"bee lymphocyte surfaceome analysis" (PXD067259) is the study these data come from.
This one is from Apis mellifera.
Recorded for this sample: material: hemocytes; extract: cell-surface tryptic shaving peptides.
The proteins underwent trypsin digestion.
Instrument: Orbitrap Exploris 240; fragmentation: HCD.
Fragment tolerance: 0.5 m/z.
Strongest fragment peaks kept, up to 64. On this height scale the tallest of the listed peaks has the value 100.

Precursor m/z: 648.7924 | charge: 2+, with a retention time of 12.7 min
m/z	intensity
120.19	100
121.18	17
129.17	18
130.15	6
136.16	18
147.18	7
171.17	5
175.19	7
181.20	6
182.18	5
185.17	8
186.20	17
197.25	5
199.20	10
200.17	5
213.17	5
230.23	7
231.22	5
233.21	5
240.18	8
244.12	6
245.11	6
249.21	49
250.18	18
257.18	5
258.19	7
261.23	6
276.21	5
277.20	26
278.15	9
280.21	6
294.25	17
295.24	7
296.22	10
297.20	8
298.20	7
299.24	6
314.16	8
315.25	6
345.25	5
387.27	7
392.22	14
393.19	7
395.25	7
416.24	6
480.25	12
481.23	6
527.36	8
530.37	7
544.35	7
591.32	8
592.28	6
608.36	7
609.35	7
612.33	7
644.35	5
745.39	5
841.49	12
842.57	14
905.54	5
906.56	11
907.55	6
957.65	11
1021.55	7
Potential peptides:
* FEDPTVQADM[+15.9949]K 0.99
Mods: oxidation on M10; Theoretical neutral mass: 1295.5704 Da; Error: -0.1 ppm; Intensity explained: 25%; Cleavages seen: 6 of 10; Observed mass: 1295.570 Da; Stretches of unproven order: F1-E2, P4-V6, A8-D9
Ion assignments:
- y(1)-H2O, 129.17
- y(1), 147.18
- a(2), 249.21
- y(2)-H2O, 276.21
- b(2), 277.20
- y(2), 294.25
- b(3), 392.22
- y(4), 480.25
- y(5)-NH3, 591.32
- y(5), 608.36
- y(8), 905.54